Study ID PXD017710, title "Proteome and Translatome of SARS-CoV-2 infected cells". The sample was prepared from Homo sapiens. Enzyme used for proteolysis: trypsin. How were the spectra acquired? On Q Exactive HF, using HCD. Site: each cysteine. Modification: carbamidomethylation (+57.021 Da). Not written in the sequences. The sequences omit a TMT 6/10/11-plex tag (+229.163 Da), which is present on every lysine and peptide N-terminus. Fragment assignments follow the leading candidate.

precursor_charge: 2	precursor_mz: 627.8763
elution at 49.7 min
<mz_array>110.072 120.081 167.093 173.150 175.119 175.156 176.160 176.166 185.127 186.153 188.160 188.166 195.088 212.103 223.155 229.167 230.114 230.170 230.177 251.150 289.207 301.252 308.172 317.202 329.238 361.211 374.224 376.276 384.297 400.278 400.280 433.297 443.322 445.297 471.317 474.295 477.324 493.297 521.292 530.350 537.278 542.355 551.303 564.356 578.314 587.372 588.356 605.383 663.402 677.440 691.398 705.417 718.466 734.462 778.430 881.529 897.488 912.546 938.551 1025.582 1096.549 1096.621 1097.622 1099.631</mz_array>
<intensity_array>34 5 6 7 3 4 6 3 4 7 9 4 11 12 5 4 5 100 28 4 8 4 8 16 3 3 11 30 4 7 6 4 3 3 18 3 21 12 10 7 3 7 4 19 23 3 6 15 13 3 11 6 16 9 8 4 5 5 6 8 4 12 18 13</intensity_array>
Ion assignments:
120.08 immonium F
230.17 cleaved tag
289.21 a1
317.20 b1
374.22 b2
376.28 y1
477.32 y2
493.30 a3
521.29 b3
564.36 y3
578.31 b4
663.40 a5
677.44 y4
691.40 b5
734.46 y5
778.43 b6
881.53 y6
938.55 y7
Proposed sequence: SGFGISTK, 99%
Calculated monoisotopic mass: 1253.7385 Da | Precursor error: -0.4 ppm | Share of listed intensity explained: 47% | Bonds covered: 7 of 7 | Protein match: Fatty acid 2-hydroxylase (FA2H, Q7L5A8) | Protein positions: 346-353 | Protein's organism: Homo sapiens | Measured neutral mass: 1253.738 Da